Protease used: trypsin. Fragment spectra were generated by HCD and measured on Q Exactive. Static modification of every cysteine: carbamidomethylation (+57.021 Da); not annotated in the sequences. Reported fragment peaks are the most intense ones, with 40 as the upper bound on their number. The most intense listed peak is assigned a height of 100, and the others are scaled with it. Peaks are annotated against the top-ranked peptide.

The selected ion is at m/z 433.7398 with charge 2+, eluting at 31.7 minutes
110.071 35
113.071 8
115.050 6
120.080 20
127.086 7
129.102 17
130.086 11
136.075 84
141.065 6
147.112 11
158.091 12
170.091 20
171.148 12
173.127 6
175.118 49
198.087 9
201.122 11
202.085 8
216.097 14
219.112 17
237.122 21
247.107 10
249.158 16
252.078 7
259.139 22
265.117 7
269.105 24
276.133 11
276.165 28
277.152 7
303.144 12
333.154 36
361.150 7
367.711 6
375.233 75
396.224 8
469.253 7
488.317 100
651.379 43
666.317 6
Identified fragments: 175.12: y(1) +R; 276.17: y(2) +T; 375.23: y(3) +V; 488.32: y(4) +L; 651.38: y(5) +Y; 115.05: b(2) +GG; 216.10: b(3) +T; 158.09: y(1)-NH3; 259.14: y(2)-NH3; 367.71: y(6)-H2O^2+; 396.22: y(7)-H2O^2+; 198.09: b(3)-H2O; 361.15: b(4)-H2O; 173.13: int. VT-CO; 201.12: int. VT; 237.12: int. TY-CO; 247.11: int. TY-H2O; 249.16: int. YL-CO; 265.12: int. TY; 277.15: int. YL; 136.08: Y immonium
First choice: GGTYLVTR (0.99)
Mods: none; Calculated monoisotopic mass: 865.4658 Da; Mass error: -0.8 ppm; Share of listed intensity explained: 66%; Precursor neutral mass: 865.465 Da